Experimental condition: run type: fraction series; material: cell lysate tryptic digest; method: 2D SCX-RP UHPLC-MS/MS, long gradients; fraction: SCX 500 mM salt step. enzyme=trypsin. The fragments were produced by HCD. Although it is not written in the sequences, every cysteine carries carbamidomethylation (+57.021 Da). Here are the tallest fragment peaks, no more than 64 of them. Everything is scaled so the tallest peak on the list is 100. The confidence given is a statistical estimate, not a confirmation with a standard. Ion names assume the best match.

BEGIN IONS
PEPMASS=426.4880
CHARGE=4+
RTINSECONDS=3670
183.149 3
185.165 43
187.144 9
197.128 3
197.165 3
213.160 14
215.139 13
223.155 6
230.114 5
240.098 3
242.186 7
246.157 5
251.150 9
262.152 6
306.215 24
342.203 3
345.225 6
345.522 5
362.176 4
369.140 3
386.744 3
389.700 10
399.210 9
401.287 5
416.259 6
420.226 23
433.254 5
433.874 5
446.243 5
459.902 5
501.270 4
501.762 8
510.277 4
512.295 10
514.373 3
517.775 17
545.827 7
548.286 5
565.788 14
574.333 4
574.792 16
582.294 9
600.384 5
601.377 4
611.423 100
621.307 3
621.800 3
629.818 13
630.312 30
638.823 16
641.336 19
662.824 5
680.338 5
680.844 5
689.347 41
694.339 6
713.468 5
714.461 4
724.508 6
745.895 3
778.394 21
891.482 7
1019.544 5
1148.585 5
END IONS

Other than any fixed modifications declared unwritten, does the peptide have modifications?
Yes. Modification list: deamidation on Q10.

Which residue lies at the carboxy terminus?
Arginine [R].

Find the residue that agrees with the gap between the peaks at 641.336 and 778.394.
The gap is 137.058, which matches histidine (H), residue mass 137.059.

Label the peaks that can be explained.
262.152 -> y2 +SR; 399.210 -> y3 +H; 512.295 -> y4 +L; 641.336 -> y5 +Q(deam); 778.394 -> y6 +H; 389.700 -> y6 2+; 891.482 -> y7 +L; 446.243 -> y7 2+; 1019.544 -> y8 +Q; 510.277 -> y8 2+; 1148.585 -> y9 +E; 574.792 -> y9 2+; 638.823 -> y10 2+ +Q; 689.347 -> y11 2+ +T; 459.902 -> y11 3+; 745.895 -> y12 2+ +L; 213.160 -> b2 +LV; 501.270 -> y8-H2O 2+; 501.762 -> y8-NH3 2+; 565.788 -> y9-H2O 2+; 629.818 -> y10-H2O 2+; 630.312 -> y10-NH3 2+; 680.338 -> y11-H2O 2+; 680.844 -> y11-NH3 2+; 185.165 -> a2; 187.144 -> internal LT-CO; 197.128 -> internal LT-H2O; 215.139 -> internal LT; 223.155 -> internal LH-CO; 230.114 -> internal TQ; 251.150 -> internal LH

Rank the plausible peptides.
#1 LVLTQEQLHQ(deam)LHSR: 0.99